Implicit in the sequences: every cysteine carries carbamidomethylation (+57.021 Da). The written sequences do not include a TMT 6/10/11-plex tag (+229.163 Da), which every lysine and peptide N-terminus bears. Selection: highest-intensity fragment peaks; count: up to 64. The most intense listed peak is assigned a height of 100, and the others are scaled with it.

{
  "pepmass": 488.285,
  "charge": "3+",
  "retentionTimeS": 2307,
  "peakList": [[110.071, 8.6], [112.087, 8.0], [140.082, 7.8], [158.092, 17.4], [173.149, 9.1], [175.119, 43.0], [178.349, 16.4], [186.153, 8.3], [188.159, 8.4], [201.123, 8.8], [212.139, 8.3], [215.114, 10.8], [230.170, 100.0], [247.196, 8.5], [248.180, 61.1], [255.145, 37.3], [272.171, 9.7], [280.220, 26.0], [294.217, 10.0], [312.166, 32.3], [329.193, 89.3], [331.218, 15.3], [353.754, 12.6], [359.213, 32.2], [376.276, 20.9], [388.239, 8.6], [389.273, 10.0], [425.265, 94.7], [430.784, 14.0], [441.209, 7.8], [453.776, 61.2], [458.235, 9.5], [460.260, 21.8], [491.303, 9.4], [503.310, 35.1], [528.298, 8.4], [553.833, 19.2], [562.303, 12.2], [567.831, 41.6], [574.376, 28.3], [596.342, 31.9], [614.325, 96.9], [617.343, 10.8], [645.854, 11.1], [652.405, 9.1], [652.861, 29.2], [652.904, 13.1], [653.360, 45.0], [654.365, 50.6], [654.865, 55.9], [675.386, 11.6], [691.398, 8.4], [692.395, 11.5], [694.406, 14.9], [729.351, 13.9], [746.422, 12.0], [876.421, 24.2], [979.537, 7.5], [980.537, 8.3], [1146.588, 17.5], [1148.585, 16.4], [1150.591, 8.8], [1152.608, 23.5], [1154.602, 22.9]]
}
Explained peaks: 230.170 -> cleaved tag | 614.325 -> y6 | 425.265 -> b3++ | 329.193 -> y3 | 453.776 -> b4++ | 175.119 -> y1 | 567.831 -> b6++ | 255.145 -> y2-NH3 | 503.310 -> b5++ | 312.166 -> y3-NH3 | 596.342 -> b7++ | 876.421 -> y8 | 158.092 -> y1-NH3 | 729.351 -> y7 | 294.217 -> b1++ | 272.171 -> y2 | 458.235 -> y4 | 112.087 -> immonium R-NH3 | 441.209 -> y4-NH3
Best hit: KFDGVEGPR
Conf.: 0.99
Mods: only the fixed ones | Molecular formula: C60[13C]8H109N15[15N]2O18 | Explained intensity: 49% | Cleavages seen: 8 of 8 | Protein: La-related protein 1 (LARP1, Q6PKG0) | Species: Homo sapiens | Neutral mass: 1461.833 Da

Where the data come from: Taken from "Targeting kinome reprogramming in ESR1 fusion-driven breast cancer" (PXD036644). The study covers Homo sapiens and Mus musculus. Recorded for this sample: material: patient-derived xenograft tumor; clinical group: ER-positive breast cancer; fraction: 04. Digestion enzyme: trypsin. Instrument: LTQ Orbitrap; fragmentation: HCD.